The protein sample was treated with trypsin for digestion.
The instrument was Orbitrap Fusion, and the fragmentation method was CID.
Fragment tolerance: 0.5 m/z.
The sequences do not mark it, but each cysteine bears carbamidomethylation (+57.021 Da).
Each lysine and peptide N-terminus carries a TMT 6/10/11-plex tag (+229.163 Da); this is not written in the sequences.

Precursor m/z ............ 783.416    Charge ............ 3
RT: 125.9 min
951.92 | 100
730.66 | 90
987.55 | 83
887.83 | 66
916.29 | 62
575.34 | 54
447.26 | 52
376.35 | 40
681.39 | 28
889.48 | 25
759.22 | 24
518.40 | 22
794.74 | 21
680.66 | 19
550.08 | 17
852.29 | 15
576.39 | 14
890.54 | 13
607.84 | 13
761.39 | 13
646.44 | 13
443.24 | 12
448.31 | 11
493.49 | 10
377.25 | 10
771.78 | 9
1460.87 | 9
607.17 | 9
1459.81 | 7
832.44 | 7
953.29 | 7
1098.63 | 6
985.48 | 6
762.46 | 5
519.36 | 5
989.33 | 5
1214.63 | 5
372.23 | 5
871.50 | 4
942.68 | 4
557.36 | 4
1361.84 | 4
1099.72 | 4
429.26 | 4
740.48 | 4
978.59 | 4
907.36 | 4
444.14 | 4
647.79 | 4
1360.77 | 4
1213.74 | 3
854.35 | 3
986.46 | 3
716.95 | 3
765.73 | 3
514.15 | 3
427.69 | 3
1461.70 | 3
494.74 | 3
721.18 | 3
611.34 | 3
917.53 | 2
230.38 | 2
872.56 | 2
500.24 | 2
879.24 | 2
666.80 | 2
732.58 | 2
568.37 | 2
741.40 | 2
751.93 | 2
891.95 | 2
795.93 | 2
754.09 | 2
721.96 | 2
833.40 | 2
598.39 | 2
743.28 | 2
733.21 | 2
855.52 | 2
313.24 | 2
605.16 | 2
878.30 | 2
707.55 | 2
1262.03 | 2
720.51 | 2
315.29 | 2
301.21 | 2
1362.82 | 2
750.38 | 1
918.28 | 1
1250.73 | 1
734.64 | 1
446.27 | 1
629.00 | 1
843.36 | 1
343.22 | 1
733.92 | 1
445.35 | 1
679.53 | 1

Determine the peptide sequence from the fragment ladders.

At charge 3+, a precursor m/z of 783.416 gives a neutral mass of 2347.226 Da.

y series (read from the C-terminus; start 19.018, water plus a proton):
y1 376.35: +357.33 = K(+229.16)
y2 447.26: +70.91 = A
y3 518.40: +71.14 = A
y4 575.34: +56.94 = G
y5 646.44: +71.10 = A
y6 761.39: +114.95 = D
y7 832.44: +71.05 = A
y8 889.48: +57.04 = G
y? 1250.73: +361.25 = a gap, left open
The last y ion falls 1097.50 short of MH+, which corresponds to a gap, left open

Stepping through the b ions from the N-terminus, beginning from a proton (1.007):
b1 301.21: +300.20 = A with the terminal +229.16
b2 372.23: +71.02 = A
b3 443.24: +71.01 = A
b5 611.34: +168.10 = perhaps A + P (order unknown)
b6 740.48: +129.14 = E
b7 854.35: +113.87 = N
b8 985.48: +131.13 = M
b9 1098.63: +113.15 = L/I
b11 1360.77: +262.14 = perhaps D + F, or D + M(+15.99), or M + M, or V + Y (order unknown)
b12 1459.81: +99.04 = V

The steps fix AAA<gap 168.10>ENML<gap 262.14>VGADAGAAK, where a mass stands for residues that they leave open. Read L as L or I.

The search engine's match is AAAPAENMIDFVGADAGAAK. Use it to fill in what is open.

Gap 168.10 -> PA (168.090)
Gap 262.14 -> DF (262.095)
Its calculated mass is 2347.225 Da, and the precursor gives 2347.226.

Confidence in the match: secure
Annotation: b1 301.21 | b2 372.23 | y1 376.35 | y1 isotope 377.25 | y2-H2O 429.26 | b3 443.24 | b3 isotope 444.14 | y2 447.26 | y2 isotope 448.31 | b8++ 493.49 | y9++ 494.74 | y3 518.40 | y3 isotope 519.36 | y4-H2O 557.36 | y10++ 568.37 | y4 575.34 | y4 isotope 576.39 | b10-H2O++ 598.39 | b10++ 607.17 | b5 611.34 | y5 646.44 | b11++ 680.66 | b12++ 730.66 | b6 740.48 | b6 isotope 741.40 | b13++ 759.22 | y6 761.39 | y6 isotope 762.46 | b14++ 794.74 | y7 832.44 | y7 isotope 833.40 | b15++ 852.29 | b7 854.35 | b7 isotope 855.52 | y8-H2O 871.50 | y8-H2O isotope 872.56 | b16++ 887.83 | y8 889.48 | y8 isotope 890.54 | b17++ 916.29 | b18++ 951.92 | b8 985.48 | b8 isotope 986.46 | b9 1098.63 | b9 isotope 1099.72 | y11 1250.73 | b11 1360.77 | b12 1459.81